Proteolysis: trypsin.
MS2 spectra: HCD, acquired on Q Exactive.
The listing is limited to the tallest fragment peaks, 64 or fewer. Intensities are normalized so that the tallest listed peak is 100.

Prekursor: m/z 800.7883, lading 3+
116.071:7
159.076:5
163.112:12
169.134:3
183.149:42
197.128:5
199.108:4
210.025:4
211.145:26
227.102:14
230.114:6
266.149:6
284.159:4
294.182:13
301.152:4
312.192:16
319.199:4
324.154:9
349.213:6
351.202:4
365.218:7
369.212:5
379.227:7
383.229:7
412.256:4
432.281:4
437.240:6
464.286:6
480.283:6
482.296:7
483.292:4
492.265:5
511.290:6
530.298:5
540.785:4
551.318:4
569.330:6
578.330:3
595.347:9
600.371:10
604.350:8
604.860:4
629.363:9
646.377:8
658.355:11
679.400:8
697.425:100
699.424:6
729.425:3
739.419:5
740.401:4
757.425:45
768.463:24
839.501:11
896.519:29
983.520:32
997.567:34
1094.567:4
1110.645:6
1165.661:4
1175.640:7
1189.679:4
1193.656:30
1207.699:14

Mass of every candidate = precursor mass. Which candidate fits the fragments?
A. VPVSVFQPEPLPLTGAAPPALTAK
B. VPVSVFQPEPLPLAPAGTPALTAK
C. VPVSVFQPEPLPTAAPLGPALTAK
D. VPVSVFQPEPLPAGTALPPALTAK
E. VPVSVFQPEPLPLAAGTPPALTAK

(A)

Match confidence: 98%
What each peak is:
  159.08 int TG
  169.13 a2
  183.15 int PL-CO
  197.13 b2
  199.11 int PE-CO
  211.15 int PL
  227.10 int PE
  230.11 int TGA
  266.15 int APP
  284.16 int PVS
  294.18 int PLT-H2O
  301.15 int TGAA
  312.19 int PLT
  319.20 y3
  324.15 int PEP
  349.21 y7++
  365.22 b4-H2O
  369.21 int PLTG
  383.23 b4
  432.28 y4
  437.24 int PEPL
  464.29 b5-H2O
  480.28 int PPALT
  482.30 b5
  511.29 int PLTGAA
  530.30 int PVSVF
  551.32 int PPALTA
  595.35 y13-H2O++
  600.37 y6
  604.35 y13++
  629.36 b6
  658.36 int PVSVFQ
  697.43 y7
  729.43 a7
  739.42 b7-H2O
  740.40 b7-NH3
  757.43 b7
  768.46 y8
  839.50 y9
  896.52 y10
  983.52 b9
  997.57 y11
  1110.65 y12
  1165.66 a11
  1175.64 b11-H2O
  1189.68 y13-H2O
  1193.66 b11
  1207.70 y13